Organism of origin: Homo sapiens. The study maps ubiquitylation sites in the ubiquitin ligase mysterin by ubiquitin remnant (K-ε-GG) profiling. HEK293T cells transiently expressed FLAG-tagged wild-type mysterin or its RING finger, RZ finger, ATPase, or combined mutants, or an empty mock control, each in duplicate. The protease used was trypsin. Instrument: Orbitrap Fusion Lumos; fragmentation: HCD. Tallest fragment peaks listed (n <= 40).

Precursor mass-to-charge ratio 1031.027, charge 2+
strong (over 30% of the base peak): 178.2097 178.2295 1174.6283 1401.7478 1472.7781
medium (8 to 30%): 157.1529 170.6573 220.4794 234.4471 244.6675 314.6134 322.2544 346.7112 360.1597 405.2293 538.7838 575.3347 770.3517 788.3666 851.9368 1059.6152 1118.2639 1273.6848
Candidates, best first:
* VMETQAQVDELK[+114.0429]GIMVR - 0.99
Elemental formula: C86H149N25O29S2 | Theoretical neutral mass: 2060.0394 Da | Bonds covered: 8 of 16 | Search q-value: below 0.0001 | Species: Homo sapiens | Observed mass: 2060.039 Da | Order taken from the database: V1-E3, T4-Q5, E10-K12, G13-I14, M15-R17
Annotated peaks: y9+ at 1174.63, y11+ at 1401.75, y12+ at 1472.78, y10+ at 1273.68, y5+ at 575.33, y8+ at 1059.62, y3+ at 405.23, b7+ at 788.37, b7-H2O+ at 770.35, b3+ at 360.16